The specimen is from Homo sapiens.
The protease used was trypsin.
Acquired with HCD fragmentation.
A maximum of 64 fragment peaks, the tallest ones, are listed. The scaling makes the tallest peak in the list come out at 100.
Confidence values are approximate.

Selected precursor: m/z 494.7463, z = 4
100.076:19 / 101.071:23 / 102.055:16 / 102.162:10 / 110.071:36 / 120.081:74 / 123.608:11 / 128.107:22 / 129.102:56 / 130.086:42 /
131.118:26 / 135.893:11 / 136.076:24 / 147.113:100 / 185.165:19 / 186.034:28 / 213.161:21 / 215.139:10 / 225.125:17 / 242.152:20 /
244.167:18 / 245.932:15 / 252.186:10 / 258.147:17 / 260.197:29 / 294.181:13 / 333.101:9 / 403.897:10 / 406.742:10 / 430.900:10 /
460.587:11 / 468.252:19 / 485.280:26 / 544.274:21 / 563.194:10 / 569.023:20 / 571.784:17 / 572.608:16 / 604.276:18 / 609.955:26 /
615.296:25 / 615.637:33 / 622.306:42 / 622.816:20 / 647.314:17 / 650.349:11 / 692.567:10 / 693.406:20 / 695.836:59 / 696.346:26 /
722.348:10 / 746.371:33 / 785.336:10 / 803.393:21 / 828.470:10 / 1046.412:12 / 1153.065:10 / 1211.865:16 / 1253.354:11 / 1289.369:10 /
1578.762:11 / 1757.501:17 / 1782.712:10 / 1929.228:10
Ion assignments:
  147.11 y1
  120.08 imm(F)
  695.84 y10++
  129.10 y1-H2O
  622.31 y9++
  130.09 y1-NH3
  110.07 imm(H)
  746.37 y11++
  260.20 y2
  101.07 imm(Q)
  803.39 y12++
  242.15 b2
  571.78 y8++
  225.13 b2-NH3
  102.06 imm(E)
  572.61 b13+++
Peptide matches: {"IQQNTFTRWC(cam)NEHLK at M+1": "90%"}
Modified residues: carbamidomethylation on C10
Calculated mass: 1973.9530 Da
Explained intensity: 44%
Bonds covered: 8 of 14
Neutral mass: 1974.956 Da (M+1 peak)
Order not fixed by the main ion series: I1-Q2, R8-H13